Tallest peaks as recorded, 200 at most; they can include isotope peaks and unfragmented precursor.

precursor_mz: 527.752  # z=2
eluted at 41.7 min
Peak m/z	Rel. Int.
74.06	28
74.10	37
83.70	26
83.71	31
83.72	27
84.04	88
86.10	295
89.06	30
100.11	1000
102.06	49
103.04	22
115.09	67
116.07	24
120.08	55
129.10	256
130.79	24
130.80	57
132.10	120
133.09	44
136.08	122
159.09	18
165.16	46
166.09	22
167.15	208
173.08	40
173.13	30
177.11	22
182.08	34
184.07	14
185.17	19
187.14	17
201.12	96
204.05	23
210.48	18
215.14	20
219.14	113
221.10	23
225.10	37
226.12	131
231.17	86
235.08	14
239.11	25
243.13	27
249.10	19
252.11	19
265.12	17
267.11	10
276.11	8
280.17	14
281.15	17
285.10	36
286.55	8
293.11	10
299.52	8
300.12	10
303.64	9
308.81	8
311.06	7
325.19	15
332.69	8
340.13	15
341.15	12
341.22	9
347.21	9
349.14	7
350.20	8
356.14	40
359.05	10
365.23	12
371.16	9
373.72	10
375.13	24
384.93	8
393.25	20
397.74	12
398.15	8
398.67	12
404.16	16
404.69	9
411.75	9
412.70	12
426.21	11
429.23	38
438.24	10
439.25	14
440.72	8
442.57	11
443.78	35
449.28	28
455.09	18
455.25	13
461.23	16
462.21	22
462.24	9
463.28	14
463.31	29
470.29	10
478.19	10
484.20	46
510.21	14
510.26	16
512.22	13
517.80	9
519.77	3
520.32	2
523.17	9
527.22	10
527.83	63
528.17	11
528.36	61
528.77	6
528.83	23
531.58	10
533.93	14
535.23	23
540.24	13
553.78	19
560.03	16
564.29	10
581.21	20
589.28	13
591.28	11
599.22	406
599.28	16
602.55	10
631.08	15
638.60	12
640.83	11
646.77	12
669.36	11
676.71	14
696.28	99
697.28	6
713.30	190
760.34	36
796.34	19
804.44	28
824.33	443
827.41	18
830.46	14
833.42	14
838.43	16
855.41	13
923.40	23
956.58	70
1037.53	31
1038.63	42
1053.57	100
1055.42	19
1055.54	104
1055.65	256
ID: M[Oxidation]HAQDPQVL (confident, 99%)
Molecular formula: C44H71N13O15S
Monoisotopic mass: 1053.4913 Da
Source protein: LIM domain-binding protein 2 (LDB2, O43679)
Taxon: Homo sapiens
Order not fixed by the main ion series: M1-H2
Assigned peaks: 84.04 [imm Q-NH3] | 86.10 [imm L/I] | 132.10 [y1] | 221.10 [b2-CH4SO] | 231.17 [y2] | 285.10 [b2] | 300.12 [b5++] | 325.19 [int PQV] | 340.13 [b6-NH3++] | 341.15 [int QDP] | 341.22 [y3-H2O] | 356.14 [b3] | 404.16 [b7-NH3++] | 439.25 [y4-NH3] | 462.21 [b8++] | 484.20 [b4] | 535.23 [b5-CH4SO] | 581.21 [b5-H2O] | 599.22 [b5] | 696.28 [b6] | 697.28 [b6 iso1] | 760.34 [b7-CH4SO] | 796.34 [a7] | 824.33 [b7] | 923.40 [b8]

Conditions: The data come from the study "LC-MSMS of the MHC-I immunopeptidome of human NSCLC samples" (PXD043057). The sample originates from Homo sapiens. Sample details: material: lung tumor tissue; clinical group: non-small cell lung carcinoma; extract: MHC class I immunoprecipitation (W6/32), eluted peptides. No digest: the peptides were measured without adding a protease. The instrument in this experiment was orbitrap.